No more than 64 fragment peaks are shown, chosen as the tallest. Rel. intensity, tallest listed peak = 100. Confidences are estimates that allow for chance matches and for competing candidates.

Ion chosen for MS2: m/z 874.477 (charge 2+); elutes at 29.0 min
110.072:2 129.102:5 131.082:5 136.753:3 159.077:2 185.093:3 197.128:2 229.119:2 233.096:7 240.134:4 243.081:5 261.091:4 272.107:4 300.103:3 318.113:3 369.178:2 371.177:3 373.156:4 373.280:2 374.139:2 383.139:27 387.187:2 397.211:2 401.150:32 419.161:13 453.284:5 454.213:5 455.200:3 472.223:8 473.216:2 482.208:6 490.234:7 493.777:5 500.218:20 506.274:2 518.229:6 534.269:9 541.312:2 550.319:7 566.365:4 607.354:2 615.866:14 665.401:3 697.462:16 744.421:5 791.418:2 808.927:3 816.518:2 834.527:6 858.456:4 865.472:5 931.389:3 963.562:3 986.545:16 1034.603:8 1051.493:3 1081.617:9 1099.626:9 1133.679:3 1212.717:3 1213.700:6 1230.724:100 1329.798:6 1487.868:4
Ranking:
#1 EMGTVPVAEHPLNKLI (99%)
Modified residues: none
Formula: C78H130N20O23S
Matched intensity: 68%
Bond coverage: 11 of 15
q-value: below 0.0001
Protein match: Tetrahydromethanopterin S-methyltransferase subunit H (mtrH, Q6LWY7)
Protein positions: 304-319
Taxon: Methanococcus maripaludis
Order not shown by the fragments: E1-M2, P11-N13, K14-L15
Fragment ions: y3 +KLI 373.280; y6 +PLN 697.462; y7 +H 834.527; y8 +E 963.562; y9 +A 1034.603; y10 +V 1133.679; y11 +P 1230.724; y11^2 615.866; y12 +V 1329.798; y12^2 665.401; y14 +GT 1487.868; b2 +EM 261.091; b3 +G 318.113; b4 +T 419.161; b5 +V 518.229; b10 1051.493; b15^2 808.927; y11-H2O 1212.717; y11-NH3 1213.700; y11-NH3^2 607.354; b2-H2O 243.081; b3-H2O 300.103; b4-H2O 401.150; b5-H2O 500.218; a2 233.096; a5 490.234; prec-H2O^2 865.472; int GT-CO 131.082; int GT 159.077; int VP 197.128; int PVAE 397.211; int PLNK 453.284; int PVAEH 534.269; int PLNKL 566.365; immonium H 110.072

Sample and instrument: Species in the dataset: Nitratidesulfovibrio vulgaris str. Hildenborough and Methanococcus maripaludis S2. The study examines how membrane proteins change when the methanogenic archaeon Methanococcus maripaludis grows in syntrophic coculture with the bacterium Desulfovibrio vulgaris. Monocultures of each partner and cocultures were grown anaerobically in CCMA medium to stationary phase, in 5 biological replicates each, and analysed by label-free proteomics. Conditions of this sample: treatment: monoculture; material: whole cells; medium: CCMA medium, anaerobic, 37 °C; time: stationary phase. Proteins were cut into peptides with trypsin. The instrument in this experiment was Orbitrap Exploris 480; ions were fragmented by HCD.